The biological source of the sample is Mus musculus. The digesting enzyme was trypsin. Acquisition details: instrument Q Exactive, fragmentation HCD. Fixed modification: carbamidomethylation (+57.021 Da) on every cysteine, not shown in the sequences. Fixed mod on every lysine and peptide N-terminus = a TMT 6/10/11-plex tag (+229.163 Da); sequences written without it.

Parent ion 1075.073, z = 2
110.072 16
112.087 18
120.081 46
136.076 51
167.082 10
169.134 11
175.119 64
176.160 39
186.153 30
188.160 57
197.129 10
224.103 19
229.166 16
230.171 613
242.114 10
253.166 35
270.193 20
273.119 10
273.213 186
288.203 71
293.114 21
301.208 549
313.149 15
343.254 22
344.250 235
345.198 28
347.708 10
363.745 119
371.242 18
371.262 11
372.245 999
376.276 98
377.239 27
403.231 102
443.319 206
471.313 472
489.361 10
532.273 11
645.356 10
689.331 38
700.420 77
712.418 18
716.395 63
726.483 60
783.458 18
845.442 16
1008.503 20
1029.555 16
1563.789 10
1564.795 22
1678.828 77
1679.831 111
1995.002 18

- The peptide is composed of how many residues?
  19 residues long.

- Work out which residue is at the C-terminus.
  It is aspartate (D).

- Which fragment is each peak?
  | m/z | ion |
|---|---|
| 403.231 | y3 |
| 532.273 | y4 |
| 645.356 | y5 |
| 716.395 | y6 |
| 845.442 | y7 |
| 1008.503 | y8 |
| 1678.828 | y16 |
| 301.208 | b1 |
| 372.245 | b2 |
| 471.313 | b3 |
| 712.418 | b6 |
| 783.458 | b7 |
| 273.119 | y2-17 |
| 273.213 | a1 |
| 344.250 | a2 |
| 443.319 | a3 |
| 169.134 | internal-VP-28 |
| 197.129 | internal-VP |
| 224.103 | internal-PSG-18 |
| 242.114 | internal-PSG |
| 270.193 | internal-LR |
| 293.114 | internal-YE |
| 313.149 | internal-PSGA |
| 112.087 | immonium R-17 |
| 136.076 | immonium Y |
| 230.171 | tag ion |
| 1679.831 | y16 isotope |

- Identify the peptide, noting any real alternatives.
  AAVPSGASTGIYEALELRD, near certain, 99%

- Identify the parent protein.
  Gamma-enolase (Eno2, P17183), residues 33 to 51; the same sequence is also encoded elsewhere (other genes: 3).

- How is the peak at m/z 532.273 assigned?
  Ion: y4. m/z: 532.273. Corresponds to the last 4 residues (ELRD), charge 1+.

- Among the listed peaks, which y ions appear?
  y3, y4, y5, y6, y7, y8 and y16.

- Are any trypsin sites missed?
  1, located after R18.